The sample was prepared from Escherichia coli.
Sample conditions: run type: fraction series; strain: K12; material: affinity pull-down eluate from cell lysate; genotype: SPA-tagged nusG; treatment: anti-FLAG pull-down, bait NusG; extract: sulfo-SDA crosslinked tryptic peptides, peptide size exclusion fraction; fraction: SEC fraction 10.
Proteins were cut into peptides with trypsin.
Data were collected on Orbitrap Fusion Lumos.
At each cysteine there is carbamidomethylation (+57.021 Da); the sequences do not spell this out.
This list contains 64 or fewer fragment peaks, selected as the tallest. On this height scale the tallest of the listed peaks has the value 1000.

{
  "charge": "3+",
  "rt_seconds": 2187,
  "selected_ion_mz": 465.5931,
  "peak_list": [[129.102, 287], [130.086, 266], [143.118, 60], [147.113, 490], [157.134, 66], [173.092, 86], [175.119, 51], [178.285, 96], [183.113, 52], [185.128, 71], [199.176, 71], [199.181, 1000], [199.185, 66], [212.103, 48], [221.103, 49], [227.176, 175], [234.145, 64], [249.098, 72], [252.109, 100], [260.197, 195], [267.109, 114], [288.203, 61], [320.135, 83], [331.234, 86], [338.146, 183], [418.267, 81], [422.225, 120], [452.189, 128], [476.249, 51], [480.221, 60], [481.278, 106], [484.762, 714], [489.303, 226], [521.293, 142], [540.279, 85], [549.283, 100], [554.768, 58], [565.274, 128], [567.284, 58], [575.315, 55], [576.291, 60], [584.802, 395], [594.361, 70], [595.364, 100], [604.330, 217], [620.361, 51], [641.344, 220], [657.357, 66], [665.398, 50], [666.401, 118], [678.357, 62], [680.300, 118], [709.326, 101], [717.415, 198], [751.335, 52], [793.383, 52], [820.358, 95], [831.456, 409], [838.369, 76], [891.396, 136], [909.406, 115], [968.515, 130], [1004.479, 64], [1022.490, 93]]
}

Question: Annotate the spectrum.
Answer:
147.113	y1
260.197	y2
331.234	y3
418.267	y4
489.303	y5
604.330	y6
717.415	y7
831.456	y8
968.515	y9
484.762	y9²⁺
549.283	y10²⁺
584.802	y11²⁺
641.344	y12²⁺
227.176	b2
678.357	b6
129.102	y1-H2O
130.086	y1-NH3
476.249	y9-NH3²⁺
540.279	y10-H2O²⁺
576.291	y11-NH3²⁺
199.181	a2
157.134	internal-LA-CO
185.128	internal-LA
249.098	internal-EH-H2O
252.109	internal-HN
267.109	internal-EH
320.135	internal-AEH-H2O
338.146	internal-AEH
452.189	internal-AEHN
480.221	internal-HNLD

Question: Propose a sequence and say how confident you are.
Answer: LLAEHNLDASAIK
Confidence in the match: near certain

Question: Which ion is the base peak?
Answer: The peak at m/z 199.181 is assigned to a2, which represents the first 2 residues (LL), charge 1+, minus CO.